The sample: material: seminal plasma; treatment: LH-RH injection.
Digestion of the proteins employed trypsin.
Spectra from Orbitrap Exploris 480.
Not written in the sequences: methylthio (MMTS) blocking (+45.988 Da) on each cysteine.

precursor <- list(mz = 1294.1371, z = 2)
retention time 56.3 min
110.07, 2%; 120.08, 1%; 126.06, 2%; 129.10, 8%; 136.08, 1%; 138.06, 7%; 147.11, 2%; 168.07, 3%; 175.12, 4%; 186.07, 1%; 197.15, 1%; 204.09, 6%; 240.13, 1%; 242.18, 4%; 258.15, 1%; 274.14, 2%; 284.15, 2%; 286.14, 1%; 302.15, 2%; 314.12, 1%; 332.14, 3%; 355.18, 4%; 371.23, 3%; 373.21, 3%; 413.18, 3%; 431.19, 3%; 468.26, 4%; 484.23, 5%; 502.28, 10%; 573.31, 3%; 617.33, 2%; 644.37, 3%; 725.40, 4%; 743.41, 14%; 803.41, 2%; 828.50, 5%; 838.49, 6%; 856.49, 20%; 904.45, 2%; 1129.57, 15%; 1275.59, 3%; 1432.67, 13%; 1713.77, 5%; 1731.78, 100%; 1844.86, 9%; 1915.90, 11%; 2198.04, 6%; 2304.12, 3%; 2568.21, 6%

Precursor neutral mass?
Subtract 1.00728 from the m/z and multiply the result by 2: 2586.260 Da.

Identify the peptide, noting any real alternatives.
1. LKEW(ox)VAIPSDSSEPQTWDEVVR, 90%

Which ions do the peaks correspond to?
175.12 y1, 617.33 y5, 803.41 y6, 904.45 y7, 1129.57 y9, 1432.67 y12, 1731.78 y15, 1844.86 y16, 1915.90 y17, 371.23 b3, 573.31 b4, 743.41 b6, 856.49 b7, 1713.77 y15-H2O, 725.40 b6-H2O, 838.49 b7-H2O, 828.50 a7, 240.13 int KE-H2O, 258.15 int KE, 302.15 int W(ox)V, 413.18 int EW(ox)V-H2O, 431.19 int EW(ox)V

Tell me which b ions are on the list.
b3, b4, b6 and b7.

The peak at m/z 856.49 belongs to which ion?
m/z: 856.49 | Ion: b7 | Description: the first 7 residues (LKEWVAI), charge 1+